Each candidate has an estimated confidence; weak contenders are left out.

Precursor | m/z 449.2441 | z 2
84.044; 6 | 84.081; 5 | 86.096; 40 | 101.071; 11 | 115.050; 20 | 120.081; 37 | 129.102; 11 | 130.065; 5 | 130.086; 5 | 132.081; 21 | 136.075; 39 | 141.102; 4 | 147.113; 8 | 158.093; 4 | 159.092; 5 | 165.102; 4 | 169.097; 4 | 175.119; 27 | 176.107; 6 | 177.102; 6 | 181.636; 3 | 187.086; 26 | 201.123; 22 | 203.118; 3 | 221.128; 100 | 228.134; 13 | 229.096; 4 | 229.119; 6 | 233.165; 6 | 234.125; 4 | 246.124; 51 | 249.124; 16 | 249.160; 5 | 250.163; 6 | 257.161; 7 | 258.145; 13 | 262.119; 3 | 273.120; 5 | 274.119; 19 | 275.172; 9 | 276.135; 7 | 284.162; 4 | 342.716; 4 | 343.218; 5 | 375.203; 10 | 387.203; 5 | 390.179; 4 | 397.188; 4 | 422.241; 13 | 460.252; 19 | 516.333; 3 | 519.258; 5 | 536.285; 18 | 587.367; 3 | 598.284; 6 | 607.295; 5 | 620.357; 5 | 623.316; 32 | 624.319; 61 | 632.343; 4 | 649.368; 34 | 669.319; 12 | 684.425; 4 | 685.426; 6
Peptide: TFINFQK (98%)
Elemental formula: C43H64N10O11; Calculated monoisotopic mass: 896.4756 Da; Precursor error: -2.2 ppm; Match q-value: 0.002; Neutral mass: 896.474 Da; Order not fixed by the main ion series: T1-F2
Explained peaks: 221.128 -> a2+ | 86.096 -> imm L/I | 120.081 -> imm F | 649.368 -> y5+ | 623.316 -> b5+ | 536.285 -> y4+ | 249.124 -> b2+ | 422.241 -> y3+ | 258.145 -> y2-NH3+ | 101.071 -> imm Q | 129.102 -> y1-H2O+ | 375.203 -> FIN internal | 275.172 -> y2+ | 147.113 -> y1+ | 257.161 -> y2-H2O+ | 84.044 -> imm Q-NH3 | 519.258 -> y4-NH3+ | 130.086 -> y1-NH3+ | 84.081 -> imm K-NH3 | 390.179 -> NFQ internal | 632.343 -> y5-NH3+

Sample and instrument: The sample was taken from Arabidopsis thaliana. Peptides were generated by digestion with trypsin. Spectra were acquired by HCD fragmentation; the instrument was Orbitrap Fusion.